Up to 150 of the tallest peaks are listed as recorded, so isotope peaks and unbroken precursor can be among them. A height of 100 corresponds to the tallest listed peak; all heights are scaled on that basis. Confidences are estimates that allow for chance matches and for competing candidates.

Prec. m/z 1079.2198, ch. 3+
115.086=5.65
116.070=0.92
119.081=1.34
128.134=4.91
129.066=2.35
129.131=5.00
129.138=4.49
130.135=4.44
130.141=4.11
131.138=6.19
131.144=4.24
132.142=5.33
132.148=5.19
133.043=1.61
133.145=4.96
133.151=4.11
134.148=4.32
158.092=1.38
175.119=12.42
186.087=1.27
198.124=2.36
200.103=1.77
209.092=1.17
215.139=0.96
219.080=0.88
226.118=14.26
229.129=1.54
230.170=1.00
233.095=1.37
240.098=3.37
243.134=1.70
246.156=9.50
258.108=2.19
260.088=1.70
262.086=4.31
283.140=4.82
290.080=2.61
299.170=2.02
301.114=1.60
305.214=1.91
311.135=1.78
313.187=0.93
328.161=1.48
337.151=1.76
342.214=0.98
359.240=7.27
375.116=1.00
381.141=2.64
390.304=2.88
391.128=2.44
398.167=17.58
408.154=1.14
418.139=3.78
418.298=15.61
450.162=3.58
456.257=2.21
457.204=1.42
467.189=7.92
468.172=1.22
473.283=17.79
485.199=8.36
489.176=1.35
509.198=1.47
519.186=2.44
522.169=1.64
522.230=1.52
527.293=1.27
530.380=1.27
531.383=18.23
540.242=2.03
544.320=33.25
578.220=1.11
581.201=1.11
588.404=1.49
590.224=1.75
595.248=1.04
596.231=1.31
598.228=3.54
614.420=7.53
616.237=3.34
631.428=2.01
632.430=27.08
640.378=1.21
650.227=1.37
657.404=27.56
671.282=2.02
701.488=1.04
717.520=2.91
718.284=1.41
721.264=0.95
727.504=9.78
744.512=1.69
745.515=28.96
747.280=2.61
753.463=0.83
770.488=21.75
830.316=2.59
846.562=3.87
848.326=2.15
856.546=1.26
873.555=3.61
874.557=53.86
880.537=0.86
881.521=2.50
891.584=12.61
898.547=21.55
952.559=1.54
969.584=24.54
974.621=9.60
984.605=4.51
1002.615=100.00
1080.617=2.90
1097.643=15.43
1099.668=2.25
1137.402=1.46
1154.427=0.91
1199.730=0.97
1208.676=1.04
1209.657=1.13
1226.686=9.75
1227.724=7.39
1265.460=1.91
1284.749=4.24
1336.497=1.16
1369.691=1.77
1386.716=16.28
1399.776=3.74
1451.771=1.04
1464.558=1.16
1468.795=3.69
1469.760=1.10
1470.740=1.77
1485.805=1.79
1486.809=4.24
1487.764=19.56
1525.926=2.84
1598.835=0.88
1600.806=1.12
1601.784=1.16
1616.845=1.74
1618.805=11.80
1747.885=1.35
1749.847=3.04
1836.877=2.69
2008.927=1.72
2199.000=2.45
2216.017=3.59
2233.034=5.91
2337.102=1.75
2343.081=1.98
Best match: (tmtpro)-LLTLEQPQGDSMMTC(cam)EQAQLLANLAR
Est. probability: 0.99
Competing matches: none in contention
Mods: a TMTpro tag on the N-terminus and carbamidomethylation on C15
Elemental formula: C130[13C]7H232N36[15N]2O45S3
Matched intensity: 86%
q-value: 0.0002
Observed mass: 3234.638 Da
Order not fixed by the main ion series: none
Assigned peaks:
  175.12 y1 +R
  246.16 y2 +A
  359.24 y3 +L
  473.28 y4 +N
  544.32 y5 +A
  657.40 y6 +L
  770.49 y7 +L
  898.55 y8 +Q
  969.58 y9 +A
  1097.64 y10 +Q
  1226.69 y11 +E
  1386.72 y12 +C(cam)
  1487.76 y13 +T
  1618.81 y14 +M
  1749.85 y15 +M
  1836.88 y16 +S
  2008.93 y18 +GD
  418.30 b1 +(tmtpro)-L
  531.38 b2 +L
  632.43 b3 +T
  745.52 b4 +L
  874.56 b5 +E
  1002.62 b6 +Q
  1099.67 b7 +P
  1227.72 b8 +Q
  1284.75 b9 +G
  1399.78 b10 +D
  1486.81 b11 +S
  158.09 y1-NH3
  229.13 y2-NH3
  342.21 y3-NH3
  456.26 y4-NH3
  527.29 y5-NH3
  640.38 y6-NH3
  753.46 y7-NH3
  881.52 y8-NH3
  952.56 y9-NH3
  1208.68 y11-H2O
  1209.66 y11-NH3
  1369.69 y12-NH3
  1470.74 y13-NH3
  1601.78 y14-NH3
  2216.02 y20-H2O
  614.42 b3-H2O
  727.50 b4-H2O
  856.55 b5-H2O
  984.61 b6-H2O
  1468.80 b11-H2O
  390.30 a1
  717.52 a4
  846.56 a5
  974.62 a6
  1199.73 a8
  186.09 int(QG)
  198.12 int(QP-CO)
  200.10 int(QA)
  215.14 int(LT)
  219.08 int(SM)
  226.12 int(QP)
  233.10 int(MT)
  240.10 int(EQ-H2O)
  243.13 int(LE)
  258.11 int(EQ)
  260.09 int(GDS)
  262.09 int(TC(cam))
  283.14 int(PQG)
  290.08 int(C(cam)E)
  299.17 int(LAN)
  301.11 int(QGD)
  313.19 int(AQL)
  328.16 int(QAQ)
  391.13 int(TC(cam)E)
  398.17 int(PQGD)
  418.14 int(C(cam)EQ)
  457.20 int(EQAQ)
  485.20 int(PQGDS)
  489.18 int(C(cam)EQA)
  519.19 int(TC(cam)EQ)
  522.17 int(MTC(cam)E)
  616.24 int(PQGDSM)
  133.04 imm C(cam)
  305.21 whole tag
  128.13 reporter ion
  129.13 reporter ion
  129.14 reporter ion
  130.14 reporter ion
  130.14 reporter ion
  131.14 reporter ion
  131.14 reporter ion
  132.14 reporter ion
  132.15 reporter ion
  133.15 reporter ion
  133.15 reporter ion
  134.15 reporter ion

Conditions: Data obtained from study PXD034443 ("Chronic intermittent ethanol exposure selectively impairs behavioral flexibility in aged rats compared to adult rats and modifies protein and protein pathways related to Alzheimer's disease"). This sample is of Rattus norvegicus origin. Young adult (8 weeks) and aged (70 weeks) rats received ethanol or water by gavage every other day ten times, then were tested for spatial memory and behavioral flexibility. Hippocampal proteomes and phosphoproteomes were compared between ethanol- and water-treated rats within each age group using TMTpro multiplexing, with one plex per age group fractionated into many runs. The sample: material: hippocampus; time: aged (70 weeks old at start); tmt mix: ethanol gavage and water gavage rats; fraction: 6. The protein sample was treated with trypsin for digestion. The measurements were made on Q Exactive HF.